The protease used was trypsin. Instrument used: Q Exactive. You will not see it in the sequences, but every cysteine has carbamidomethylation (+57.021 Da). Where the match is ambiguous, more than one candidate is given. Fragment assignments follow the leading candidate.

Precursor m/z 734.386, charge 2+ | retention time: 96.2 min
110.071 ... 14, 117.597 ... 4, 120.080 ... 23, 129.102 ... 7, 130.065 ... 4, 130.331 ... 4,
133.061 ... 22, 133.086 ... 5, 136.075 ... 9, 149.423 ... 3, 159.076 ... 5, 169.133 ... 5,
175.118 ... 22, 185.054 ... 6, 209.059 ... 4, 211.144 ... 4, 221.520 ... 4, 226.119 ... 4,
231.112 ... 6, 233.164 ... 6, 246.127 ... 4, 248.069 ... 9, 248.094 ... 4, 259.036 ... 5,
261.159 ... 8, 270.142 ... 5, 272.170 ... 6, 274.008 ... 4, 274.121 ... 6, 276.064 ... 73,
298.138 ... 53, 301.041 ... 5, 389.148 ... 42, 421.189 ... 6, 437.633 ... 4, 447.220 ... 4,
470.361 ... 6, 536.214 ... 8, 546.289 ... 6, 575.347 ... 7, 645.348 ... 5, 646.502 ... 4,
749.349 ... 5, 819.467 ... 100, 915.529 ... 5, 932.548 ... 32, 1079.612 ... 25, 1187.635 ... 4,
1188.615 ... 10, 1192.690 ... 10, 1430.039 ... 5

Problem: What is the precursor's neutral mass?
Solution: First m/z − 1.00728, then × 2: 1466.757 Da.

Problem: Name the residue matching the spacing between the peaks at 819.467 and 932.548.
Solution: A gap of 113.081 fits leucine or isoleucine (L/I), residue mass 113.084.

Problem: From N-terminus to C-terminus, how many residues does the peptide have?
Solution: 12 residues.

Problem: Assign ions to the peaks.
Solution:
m/z 175.118: y1
m/z 575.347: y5
m/z 819.467: y7
m/z 932.548: y8
m/z 1079.612: y9
m/z 1192.690: y10
m/z 276.064: b2
m/z 389.148: b3
m/z 536.214: b4
m/z 915.529: y8-NH3
m/z 248.069: a2
m/z 211.144: internal LP
m/z 233.164: internal LF-CO
m/z 246.127: internal CL-CO
m/z 261.159: internal LF
m/z 274.121: internal CL
m/z 421.189: internal CLF
m/z 447.220: internal PFTT
m/z 546.289: internal PFTTV
m/z 120.080: imm(F)

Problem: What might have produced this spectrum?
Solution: DCLFLPFTTVVR 99%